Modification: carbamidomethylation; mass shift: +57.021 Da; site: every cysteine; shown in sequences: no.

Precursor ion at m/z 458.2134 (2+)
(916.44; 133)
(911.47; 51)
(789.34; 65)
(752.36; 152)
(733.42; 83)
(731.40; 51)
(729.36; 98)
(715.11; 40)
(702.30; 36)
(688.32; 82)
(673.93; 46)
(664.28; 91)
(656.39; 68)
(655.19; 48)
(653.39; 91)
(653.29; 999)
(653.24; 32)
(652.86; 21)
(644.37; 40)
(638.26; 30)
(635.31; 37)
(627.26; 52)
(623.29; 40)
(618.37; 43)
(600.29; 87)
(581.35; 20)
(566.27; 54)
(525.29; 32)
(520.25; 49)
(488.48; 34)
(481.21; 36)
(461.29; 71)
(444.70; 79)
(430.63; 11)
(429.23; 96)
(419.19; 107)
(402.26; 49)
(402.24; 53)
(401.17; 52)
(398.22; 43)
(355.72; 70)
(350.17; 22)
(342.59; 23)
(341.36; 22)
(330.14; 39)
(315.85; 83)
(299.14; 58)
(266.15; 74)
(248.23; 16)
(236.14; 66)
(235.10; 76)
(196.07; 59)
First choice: YVSFEDR (0.95)
Mods: none | Error: -1.3 ppm | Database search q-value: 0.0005 | Order not fixed by the main ion series: E5-R7
Annotation:
* 653.29 = y(5)
* 752.36 = y(6)
* 419.19 = y(3)
* 566.27 = y(4)
* 350.17 = b(3)

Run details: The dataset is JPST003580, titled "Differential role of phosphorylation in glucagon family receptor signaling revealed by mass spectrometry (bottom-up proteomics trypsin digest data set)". Taxonomy: Homo sapiens. The sample: strain: FreeStyle 293-F; material: cells; treatment: biotinylated GCGR antagonist; dose: 1 µM; time: 10 min. Proteins were digested with trypsin.